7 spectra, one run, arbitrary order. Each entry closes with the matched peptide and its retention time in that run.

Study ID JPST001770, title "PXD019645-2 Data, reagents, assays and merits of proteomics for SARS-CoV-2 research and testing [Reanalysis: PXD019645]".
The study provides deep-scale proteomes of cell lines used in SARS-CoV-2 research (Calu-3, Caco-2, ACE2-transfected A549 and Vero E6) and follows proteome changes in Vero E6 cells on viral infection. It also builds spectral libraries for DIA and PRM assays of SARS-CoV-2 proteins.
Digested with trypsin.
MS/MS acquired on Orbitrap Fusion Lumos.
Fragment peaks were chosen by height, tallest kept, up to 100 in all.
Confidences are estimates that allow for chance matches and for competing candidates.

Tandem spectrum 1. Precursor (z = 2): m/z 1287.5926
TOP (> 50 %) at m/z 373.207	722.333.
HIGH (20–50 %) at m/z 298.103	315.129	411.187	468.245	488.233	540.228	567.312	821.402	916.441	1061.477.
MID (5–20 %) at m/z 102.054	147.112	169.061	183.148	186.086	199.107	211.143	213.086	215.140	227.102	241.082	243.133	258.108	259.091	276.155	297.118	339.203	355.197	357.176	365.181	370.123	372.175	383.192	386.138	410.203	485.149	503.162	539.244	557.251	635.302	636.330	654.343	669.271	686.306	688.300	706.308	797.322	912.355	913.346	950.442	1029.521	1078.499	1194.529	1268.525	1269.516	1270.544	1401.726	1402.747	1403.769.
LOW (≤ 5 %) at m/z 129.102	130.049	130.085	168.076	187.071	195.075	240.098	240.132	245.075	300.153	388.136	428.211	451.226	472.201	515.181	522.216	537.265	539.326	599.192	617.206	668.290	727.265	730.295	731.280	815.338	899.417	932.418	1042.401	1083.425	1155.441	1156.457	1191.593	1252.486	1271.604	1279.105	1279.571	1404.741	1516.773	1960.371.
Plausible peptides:
1. QGELEEEDENLPIQEVSFDPEK (99%)
Peaks accounted for:
mz,ion
147.112,y1
276.155,y2
373.207,y3
488.233,y4
635.302,y5
722.333,y6
821.402,y7
950.442,y8
1078.499,y9
1191.593,y10
1401.726,y12
186.086,b2
315.129,b3
428.211,b4
557.251,b5
815.338,b7
129.102,y1-H2O
130.085,y1-NH3
355.197,y3-H2O
1061.477,y9-NH3
1271.604,y11-NH3
168.076,b2-H2O
169.061,b2-NH3
297.118,b3-H2O
298.103,b3-NH3
410.203,b4-H2O
411.187,b4-NH3
539.244,b5-H2O
540.228,b5-NH3
668.290,b6-H2O
669.271,b6-NH3
797.322,b7-H2O
912.355,b8-H2O
913.346,b8-NH3
1155.441,b10-H2O
1268.525,b11-H2O
1269.516,b11-NH3
183.148,internal-LP-CO
187.071,internal-GE
199.107,internal-PE-CO
211.143,internal-LP
213.086,internal-DP
215.140,internal-EL-CO
227.102,internal-PE
240.098,internal-QE-H2O
241.082,internal-EE-H2O
243.133,internal-EL
245.075,internal-ED
258.108,internal-QE
259.091,internal-EE
300.153,internal-GEL
339.203,internal-PIQ
357.176,internal-ENL
370.123,internal-EEE-H2O
372.175,internal-ELE
388.136,internal-EEE
468.245,internal-PIQE
472.201,internal-DENL
503.162,internal-EEED
567.312,internal-PIQEV
654.343,internal-PIQEVS
102.054,immonium E
Recorded at 13.9 min

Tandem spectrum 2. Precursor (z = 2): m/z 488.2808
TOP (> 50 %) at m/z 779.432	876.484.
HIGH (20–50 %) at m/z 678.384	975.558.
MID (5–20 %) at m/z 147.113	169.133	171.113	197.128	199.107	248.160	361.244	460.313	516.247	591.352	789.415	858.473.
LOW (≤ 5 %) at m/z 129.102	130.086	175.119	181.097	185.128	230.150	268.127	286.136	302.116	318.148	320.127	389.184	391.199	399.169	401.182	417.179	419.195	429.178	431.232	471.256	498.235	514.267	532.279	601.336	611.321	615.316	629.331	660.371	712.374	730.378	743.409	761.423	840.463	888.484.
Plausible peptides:
1. VPTSMVLTK (99%)
Peaks accounted for:
mz,ion
147.113,y1
248.160,y2
361.244,y3
460.313,y4
591.352,y5
678.384,y6
779.432,y7
876.484,y8
197.128,b2
516.247,b5
615.316,b6
129.102,y1-H2O
130.086,y1-NH3
230.150,y2-H2O
660.371,y6-H2O
761.423,y7-H2O
858.473,y8-H2O
498.235,b5-H2O
169.133,a2
975.558,precursor
171.113,internal-PT-CO
181.097,internal-PT-H2O
199.107,internal-PT
302.116,internal-TSM-H2O
318.148,internal-SMV
320.127,internal-TSM
417.179,internal-PTSM
419.195,internal-TSMV
431.232,internal-SMVL
629.331,internal-PTSMVL
Recorded at 8.1 min

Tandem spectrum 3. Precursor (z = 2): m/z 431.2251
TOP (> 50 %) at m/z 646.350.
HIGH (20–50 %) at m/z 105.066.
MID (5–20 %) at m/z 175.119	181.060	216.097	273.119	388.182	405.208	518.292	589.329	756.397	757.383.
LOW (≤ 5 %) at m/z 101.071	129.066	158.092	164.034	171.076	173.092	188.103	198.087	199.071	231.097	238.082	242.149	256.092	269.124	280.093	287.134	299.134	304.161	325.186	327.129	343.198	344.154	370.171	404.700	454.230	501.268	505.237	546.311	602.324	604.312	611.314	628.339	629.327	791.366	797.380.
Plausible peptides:
1. SQGAITER (99%)
Peaks accounted for:
mz,ion
175.119,y1
304.161,y2
405.208,y3
518.292,y4
589.329,y5
646.350,y6
216.097,b2
273.119,b3
344.154,b4
158.092,y1-NH3
287.134,y2-NH3
388.182,y3-NH3
501.268,y4-NH3
628.339,y6-H2O
629.327,y6-NH3
756.397,y7-H2O
757.383,y7-NH3
198.087,b2-H2O
199.071,b2-NH3
256.092,b3-NH3
327.129,b4-NH3
188.103,a2
129.066,internal-GA
231.097,internal-TE
242.149,internal-GAI
343.198,internal-GAIT
101.071,immonium Q
Recorded at 3.4 min

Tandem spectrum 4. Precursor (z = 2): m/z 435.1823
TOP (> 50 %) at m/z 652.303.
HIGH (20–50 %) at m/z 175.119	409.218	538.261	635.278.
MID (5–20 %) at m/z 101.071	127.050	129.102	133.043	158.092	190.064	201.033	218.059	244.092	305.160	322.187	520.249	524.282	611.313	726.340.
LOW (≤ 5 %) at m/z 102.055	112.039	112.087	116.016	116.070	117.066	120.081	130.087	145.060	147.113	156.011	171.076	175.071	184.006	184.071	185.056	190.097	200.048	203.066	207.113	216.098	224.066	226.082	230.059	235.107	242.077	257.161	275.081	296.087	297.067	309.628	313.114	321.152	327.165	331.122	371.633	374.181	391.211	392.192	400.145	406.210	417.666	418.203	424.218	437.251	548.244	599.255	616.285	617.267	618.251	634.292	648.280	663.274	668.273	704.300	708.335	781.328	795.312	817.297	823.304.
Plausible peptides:
1. GC[Carbamidomethyl]NESFR (99%)
Peaks accounted for:
mz,ion
175.119,y1
322.187,y2
409.218,y3
538.261,y4
652.303,y5
218.059,b2
158.092,y1-NH3
305.160,y2-NH3
391.211,y3-H2O
392.192,y3-NH3
520.249,y4-H2O
634.292,y5-H2O
635.278,y5-NH3
795.312,y6-NH3
200.048,b2-H2O
190.064,a2
207.113,internal-SF-CO
216.098,internal-NE-CO
226.082,internal-NE-H2O
235.107,internal-SF
244.092,internal-NE
275.081,internal-C[Carbamidomethyl]N
313.114,internal-NES-H2O
331.122,internal-NES
102.055,immonium E
112.087,immonium R-NH3
120.081,immonium F
133.043,immonium C(cam)
Recorded at 3.8 min

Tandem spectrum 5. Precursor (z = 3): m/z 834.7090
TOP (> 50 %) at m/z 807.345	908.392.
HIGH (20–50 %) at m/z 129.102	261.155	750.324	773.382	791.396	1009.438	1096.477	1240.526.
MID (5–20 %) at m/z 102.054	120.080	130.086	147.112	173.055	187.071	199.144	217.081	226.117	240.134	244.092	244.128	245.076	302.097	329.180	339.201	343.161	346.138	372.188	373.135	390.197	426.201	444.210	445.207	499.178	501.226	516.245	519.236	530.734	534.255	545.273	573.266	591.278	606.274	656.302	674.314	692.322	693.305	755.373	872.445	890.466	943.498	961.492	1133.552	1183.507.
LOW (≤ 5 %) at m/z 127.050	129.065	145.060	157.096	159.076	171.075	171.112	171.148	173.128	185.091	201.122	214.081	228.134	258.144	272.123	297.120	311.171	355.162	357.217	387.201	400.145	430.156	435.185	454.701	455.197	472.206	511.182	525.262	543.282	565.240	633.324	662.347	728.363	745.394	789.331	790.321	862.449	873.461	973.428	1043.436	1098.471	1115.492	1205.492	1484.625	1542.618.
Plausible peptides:
1. EKADFTVVAGDEGSSTTGGSSEENK (99%)
Peaks accounted for:
mz,ion
147.112,y1
261.155,y2
390.197,y3
519.236,y4
606.274,y5
693.305,y6
750.324,y7
807.345,y8
908.392,y9
454.701,y9²⁺
1009.438,y10
1096.477,y11
1183.507,y12
1240.526,y13
258.144,b2
329.180,b3
444.210,b4
591.278,b5
692.322,b6
791.396,b7
890.466,b8
961.492,b9
1133.552,b11
129.102,y1-H2O
130.086,y1-NH3
244.128,y2-NH3
372.188,y3-H2O
501.226,y4-H2O
789.331,y8-H2O
790.321,y8-NH3
240.134,b2-H2O
311.171,b3-H2O
426.201,b4-H2O
573.266,b5-H2O
674.314,b6-H2O
773.382,b7-H2O
387.201,b7-H2O²⁺
872.445,b8-H2O
943.498,b9-H2O
102.054,a1
127.050,internal-GS-H2O
129.065,internal-AG
145.060,internal-GS
159.076,internal-TG
171.112,internal-VA
171.148,internal-VV-CO
173.055,internal-GD
173.128,internal-TV-CO
187.071,internal-AD
199.144,internal-VV
201.122,internal-TV
217.081,internal-SE
228.134,internal-VAG
244.092,internal-EN
245.076,internal-DE
302.097,internal-GDE
343.161,internal-VAGD
373.135,internal-EEN
435.185,internal-ADFT
120.080,immonium F
Recorded at 7.2 min

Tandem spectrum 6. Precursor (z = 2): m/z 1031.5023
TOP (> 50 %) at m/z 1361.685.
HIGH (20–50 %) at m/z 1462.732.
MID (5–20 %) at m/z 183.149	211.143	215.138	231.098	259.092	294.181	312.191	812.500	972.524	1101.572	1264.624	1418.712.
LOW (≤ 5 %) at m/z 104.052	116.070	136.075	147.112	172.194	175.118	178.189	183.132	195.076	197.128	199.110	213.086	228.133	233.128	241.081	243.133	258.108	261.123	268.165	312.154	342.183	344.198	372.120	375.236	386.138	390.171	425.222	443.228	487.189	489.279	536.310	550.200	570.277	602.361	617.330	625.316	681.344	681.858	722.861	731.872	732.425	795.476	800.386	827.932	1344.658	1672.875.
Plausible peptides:
1. EEMPITPYEC[Carbamidomethyl]PLLNSLR (99%)
Peaks accounted for:
mz,ion
175.118,y1
375.236,y3
489.279,y4
602.361,y5
812.500,y7
972.524,y8
1101.572,y9
1264.624,y10
1361.685,y11
681.344,y11²⁺
1462.732,y12
731.872,y12²⁺
1672.875,y14
259.092,b2
487.189,b4
795.476,y7-NH3
1344.658,y11-NH3
722.861,y12-H2O²⁺
827.932,y14-H2O²⁺
241.081,b2-H2O
372.120,b3-H2O
231.098,a2
183.149,internal-PI-CO
197.128,internal-IT-H2O
211.143,internal-PI
215.138,internal-IT
228.133,internal-LN
233.128,internal-PY-CO
261.123,internal-PY
294.181,internal-PIT-H2O
312.191,internal-PIT
342.183,internal-MPI
104.052,immonium M
136.075,immonium Y
Recorded at 15.7 min

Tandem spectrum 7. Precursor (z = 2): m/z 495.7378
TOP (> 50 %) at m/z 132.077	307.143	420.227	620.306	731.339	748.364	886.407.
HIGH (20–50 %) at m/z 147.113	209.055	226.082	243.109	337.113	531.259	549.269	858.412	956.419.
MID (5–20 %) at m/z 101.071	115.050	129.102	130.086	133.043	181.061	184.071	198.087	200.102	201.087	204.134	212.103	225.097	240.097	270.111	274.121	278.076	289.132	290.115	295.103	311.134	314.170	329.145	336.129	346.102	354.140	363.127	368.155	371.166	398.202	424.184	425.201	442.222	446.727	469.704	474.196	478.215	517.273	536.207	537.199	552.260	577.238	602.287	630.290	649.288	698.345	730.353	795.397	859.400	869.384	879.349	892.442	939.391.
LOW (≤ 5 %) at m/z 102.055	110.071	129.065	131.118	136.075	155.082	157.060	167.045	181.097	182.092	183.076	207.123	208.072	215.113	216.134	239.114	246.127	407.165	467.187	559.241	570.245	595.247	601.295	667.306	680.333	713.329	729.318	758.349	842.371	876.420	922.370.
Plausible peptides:
1. NQQAELC[Carbamidomethyl]K (99%)
Peaks accounted for:
mz,ion
147.113,y1
307.143,y2
420.227,y3
549.269,y4
620.306,y5
748.364,y6
876.420,y7
243.109,b2
371.166,b3
129.102,y1-H2O
130.086,y1-NH3
289.132,y2-H2O
290.115,y2-NH3
531.259,y4-H2O
730.353,y6-H2O
731.339,y6-NH3
858.412,y7-H2O
859.400,y7-NH3
225.097,b2-H2O
226.082,b2-NH3
354.140,b3-NH3
667.306,b6-NH3
215.113,a2
183.076,internal-AE-H2O
200.102,internal-QA
201.087,internal-AE
246.127,internal-LC[Carbamidomethyl]-CO
274.121,internal-LC[Carbamidomethyl]
311.134,internal-QAE-H2O
314.170,internal-AEL
329.145,internal-QAE
101.071,immonium Q
102.055,immonium E
133.043,immonium C(cam)
Recorded at 3.5 min